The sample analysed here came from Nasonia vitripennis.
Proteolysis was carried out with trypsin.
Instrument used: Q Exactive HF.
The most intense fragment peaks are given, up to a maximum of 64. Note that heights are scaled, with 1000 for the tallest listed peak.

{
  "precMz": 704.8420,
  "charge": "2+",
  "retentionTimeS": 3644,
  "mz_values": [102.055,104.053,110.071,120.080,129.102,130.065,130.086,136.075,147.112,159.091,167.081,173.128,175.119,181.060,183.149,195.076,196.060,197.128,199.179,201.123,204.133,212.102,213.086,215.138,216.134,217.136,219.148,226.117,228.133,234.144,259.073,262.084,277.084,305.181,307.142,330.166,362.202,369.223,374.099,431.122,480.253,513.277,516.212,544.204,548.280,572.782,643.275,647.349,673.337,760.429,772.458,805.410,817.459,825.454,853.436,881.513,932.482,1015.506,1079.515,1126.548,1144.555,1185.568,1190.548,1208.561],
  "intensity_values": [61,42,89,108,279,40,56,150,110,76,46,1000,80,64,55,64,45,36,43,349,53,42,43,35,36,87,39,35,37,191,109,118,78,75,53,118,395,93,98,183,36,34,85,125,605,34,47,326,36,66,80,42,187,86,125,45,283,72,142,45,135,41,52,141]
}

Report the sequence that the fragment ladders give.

Since the precursor at m/z 704.8420 has charge 2+, its neutral mass is 1407.669 Da.

Here is the y series, read from the C-terminus and starting from water plus a proton (19.018):
y1 147.112: +128.094 = K
y2 234.144: +87.032 = S
y3 305.181: +71.037 = A
y4 362.202: +57.021 = G
y5 548.280: +186.078 = W
y6 647.349: +99.069 = V
y7 760.429: +113.080 = L/I
y8 817.459: +57.030 = G
y9 932.482: +115.023 = D
y10 1079.515: +147.033 = M(+15.99)
y11 1208.561: +129.046 = E
Taking the last y ion from MH+ leaves 200.12 = perhaps L/I + S, or T + V (order unknown)

Reading from the N-terminal end, the b series starts at a proton (1.007):
b2 201.123: +200.116 = perhaps L/I + S, or T + V (order unknown)
b3 330.166: +129.043 = E

From these steps alone: [gap 200.116]EM(ox)DGLVWGASK. L stands for leucine or isoleucine, which have the same mass.

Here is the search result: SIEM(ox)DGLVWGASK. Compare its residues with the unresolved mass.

- SI: calculated 200.116, observed 200.116
Whole peptide: calculated 1407.670 Da, measured 1407.669.

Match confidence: 0.99
Fragment ions: a2 (173.128) | y5 (548.280) | y4 (362.202) | b2 (201.123) | y6 (647.349) | y9 (932.482) | y1-H2O (129.102) | y2 (234.144) | y8 (817.459) | y10 (1079.515) | y11 (1208.561) | y11-CH4SO (1144.555) | b3 (330.166) | y1 (147.112) | int EM(ox)-H2O (259.073) | int EM(ox) (277.084) | imm W (159.091) | y3 (305.181) | y7 (760.429) | imm E (102.055) | y1-NH3 (130.086) | y11-H2O (1190.548) | imm M (104.053) | y2-H2O (216.134)